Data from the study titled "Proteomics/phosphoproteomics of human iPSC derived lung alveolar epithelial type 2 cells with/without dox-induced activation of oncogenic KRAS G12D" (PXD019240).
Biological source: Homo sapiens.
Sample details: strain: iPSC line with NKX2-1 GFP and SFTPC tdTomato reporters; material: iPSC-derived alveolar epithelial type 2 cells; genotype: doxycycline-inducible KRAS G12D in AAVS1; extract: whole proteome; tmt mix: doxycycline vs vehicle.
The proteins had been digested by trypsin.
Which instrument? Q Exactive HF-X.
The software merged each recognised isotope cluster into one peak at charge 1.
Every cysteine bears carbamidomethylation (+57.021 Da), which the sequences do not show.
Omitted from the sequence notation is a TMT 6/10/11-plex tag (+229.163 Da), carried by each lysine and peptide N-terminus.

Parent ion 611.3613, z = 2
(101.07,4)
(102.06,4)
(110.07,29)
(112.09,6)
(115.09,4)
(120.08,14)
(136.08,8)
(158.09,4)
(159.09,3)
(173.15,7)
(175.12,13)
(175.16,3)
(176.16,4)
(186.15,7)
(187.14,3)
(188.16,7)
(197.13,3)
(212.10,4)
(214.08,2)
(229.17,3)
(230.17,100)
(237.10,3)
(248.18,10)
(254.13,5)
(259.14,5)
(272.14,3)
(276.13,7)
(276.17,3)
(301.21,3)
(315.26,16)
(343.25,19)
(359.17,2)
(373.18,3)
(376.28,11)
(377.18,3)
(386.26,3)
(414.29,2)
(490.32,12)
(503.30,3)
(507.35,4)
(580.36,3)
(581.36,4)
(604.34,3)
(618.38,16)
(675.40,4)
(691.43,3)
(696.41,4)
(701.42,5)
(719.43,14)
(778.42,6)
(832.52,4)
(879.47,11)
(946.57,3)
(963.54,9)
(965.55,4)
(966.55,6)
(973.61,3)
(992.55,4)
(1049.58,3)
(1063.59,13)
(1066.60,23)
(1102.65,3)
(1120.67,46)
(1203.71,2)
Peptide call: IFQTLNRT (confidence 0.99)
Modified residues: only the fixed ones | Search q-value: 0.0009 | Protein match: Ubiquitin-associated domain-containing protein 1 (UBAC1, Q9BSL1) | Position in protein: 398-405 | Species: Homo sapiens | Neutral mass: 1220.708 Da | Stretches of unproven order: none
Assigned peaks: 101.07 imm(Q); 102.06 y1-H2O; 112.09 imm(R-NH3); 120.08 imm(F); 230.17 cleaved tag; 259.14 y2-NH3; 276.17 y2; 315.26 a1; 343.25 b1; 359.17 internal FQT-H2O; 373.18 y3-NH3; 377.18 internal FQT; 490.32 b2; 503.30 y4; 604.34 y5; 618.38 b3; 691.43 a4; 701.42 b4-H2O; 719.43 b4; 832.52 b5; 879.47 y7; 946.57 b6; 1102.65 b7